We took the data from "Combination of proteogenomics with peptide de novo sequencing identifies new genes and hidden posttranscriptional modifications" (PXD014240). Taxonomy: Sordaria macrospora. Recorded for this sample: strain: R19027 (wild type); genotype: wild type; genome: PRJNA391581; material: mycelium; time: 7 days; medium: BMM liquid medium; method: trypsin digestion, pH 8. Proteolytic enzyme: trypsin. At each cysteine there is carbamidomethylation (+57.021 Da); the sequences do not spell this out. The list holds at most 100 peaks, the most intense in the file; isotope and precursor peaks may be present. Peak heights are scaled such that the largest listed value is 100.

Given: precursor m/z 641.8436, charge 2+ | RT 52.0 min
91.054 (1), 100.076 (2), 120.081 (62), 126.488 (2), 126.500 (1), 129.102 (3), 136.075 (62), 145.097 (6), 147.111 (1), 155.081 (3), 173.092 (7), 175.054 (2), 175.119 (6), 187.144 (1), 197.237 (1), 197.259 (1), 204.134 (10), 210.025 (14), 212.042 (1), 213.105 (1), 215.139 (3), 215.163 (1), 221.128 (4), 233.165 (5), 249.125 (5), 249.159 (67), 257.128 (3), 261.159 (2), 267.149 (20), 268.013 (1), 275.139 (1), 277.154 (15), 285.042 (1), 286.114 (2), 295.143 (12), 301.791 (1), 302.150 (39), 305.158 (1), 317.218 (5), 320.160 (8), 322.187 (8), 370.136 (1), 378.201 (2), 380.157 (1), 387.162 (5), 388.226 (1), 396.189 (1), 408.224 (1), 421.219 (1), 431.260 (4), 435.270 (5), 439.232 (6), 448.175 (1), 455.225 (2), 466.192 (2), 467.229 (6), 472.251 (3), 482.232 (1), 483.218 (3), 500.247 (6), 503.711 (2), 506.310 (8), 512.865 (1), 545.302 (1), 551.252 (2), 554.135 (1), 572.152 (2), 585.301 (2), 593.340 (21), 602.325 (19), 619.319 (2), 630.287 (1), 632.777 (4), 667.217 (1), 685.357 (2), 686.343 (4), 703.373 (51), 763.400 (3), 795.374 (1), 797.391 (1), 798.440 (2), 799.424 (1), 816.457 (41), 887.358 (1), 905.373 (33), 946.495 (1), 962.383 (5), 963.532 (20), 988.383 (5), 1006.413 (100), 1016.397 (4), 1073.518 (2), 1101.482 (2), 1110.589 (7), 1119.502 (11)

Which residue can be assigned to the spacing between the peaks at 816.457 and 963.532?
The residue matching the gap of 147.075 is phenylalanine (F), residue mass 147.068.

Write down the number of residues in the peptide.
12 amino acid residues.

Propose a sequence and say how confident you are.
1) ATFFITGNNIGK (almost certain)

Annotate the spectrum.
147.11 y(1) | 204.13 y(2) | 317.22 y(3) | 431.26 y(4) | 545.30 y(5) | 602.33 y(6) | 703.37 y(7) | 816.46 y(8) | 963.53 y(9) | 1110.59 y(10) | 173.09 b(2) | 320.16 b(3) | 467.23 b(4) | 129.10 y(1)-H2O | 585.30 y(6)-NH3 | 685.36 y(7)-H2O | 686.34 y(7)-NH3 | 798.44 y(8)-H2O | 799.42 y(8)-NH3 | 946.50 y(9)-NH3 | 155.08 b(2)-H2O | 302.15 b(3)-H2O | 145.10 a(2) | 439.23 a(4) | 286.11 internal GNN | 387.16 internal TGNN | 396.19 internal TFF | 120.08 F immonium